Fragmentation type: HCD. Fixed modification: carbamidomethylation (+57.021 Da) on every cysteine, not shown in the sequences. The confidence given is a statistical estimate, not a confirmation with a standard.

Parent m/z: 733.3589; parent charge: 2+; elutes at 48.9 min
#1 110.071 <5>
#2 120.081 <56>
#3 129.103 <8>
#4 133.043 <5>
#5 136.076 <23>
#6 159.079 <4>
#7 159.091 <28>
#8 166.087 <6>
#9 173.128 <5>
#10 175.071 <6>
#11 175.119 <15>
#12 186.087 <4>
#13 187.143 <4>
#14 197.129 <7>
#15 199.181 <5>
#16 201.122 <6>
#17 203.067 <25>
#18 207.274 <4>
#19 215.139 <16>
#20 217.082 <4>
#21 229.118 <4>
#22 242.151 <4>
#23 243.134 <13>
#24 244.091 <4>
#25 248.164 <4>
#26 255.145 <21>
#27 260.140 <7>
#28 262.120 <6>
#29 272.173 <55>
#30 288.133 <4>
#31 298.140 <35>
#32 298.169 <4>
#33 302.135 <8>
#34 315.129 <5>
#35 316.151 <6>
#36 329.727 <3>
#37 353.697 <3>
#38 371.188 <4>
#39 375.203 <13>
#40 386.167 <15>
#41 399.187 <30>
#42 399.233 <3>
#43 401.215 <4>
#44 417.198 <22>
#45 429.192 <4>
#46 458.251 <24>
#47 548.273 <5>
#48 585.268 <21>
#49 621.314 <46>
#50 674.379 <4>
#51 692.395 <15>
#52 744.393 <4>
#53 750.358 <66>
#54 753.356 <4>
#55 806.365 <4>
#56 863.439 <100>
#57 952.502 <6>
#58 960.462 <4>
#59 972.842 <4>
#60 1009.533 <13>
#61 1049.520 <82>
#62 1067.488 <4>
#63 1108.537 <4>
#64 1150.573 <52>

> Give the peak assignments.
ion	m/z
y1 +R	175.119
y2 +P	272.173
y3 +W	458.251
y4 +Y	621.314
y5 +E	750.358
y6 +I	863.439
y7 +W	1049.520
y8 +T	1150.573
b2 +DS	203.067
b3 +L	316.151
b4 +T	417.198
y2-17	255.145
b3-18	298.140
b4-18	399.187
b5-18	585.268
a2	175.071
internal SL-28	173.128
internal LT-28	187.143
internal LT-18	197.129
internal SL	201.122
internal LT	215.139
internal IE	243.134
internal TW-28	260.140
internal TW	288.133
internal LTW	401.215
imm(Y)	136.076
imm(W)	159.091

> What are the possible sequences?
DSLTWIEYWPR (99%)

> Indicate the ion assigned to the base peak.
Peak m/z 863.439 -> y6: the last 6 residues (IEYWPR), charge 1+.

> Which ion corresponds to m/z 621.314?
Identity of m/z 621.314: y4 - the last 4 residues (YWPR), charge 1+.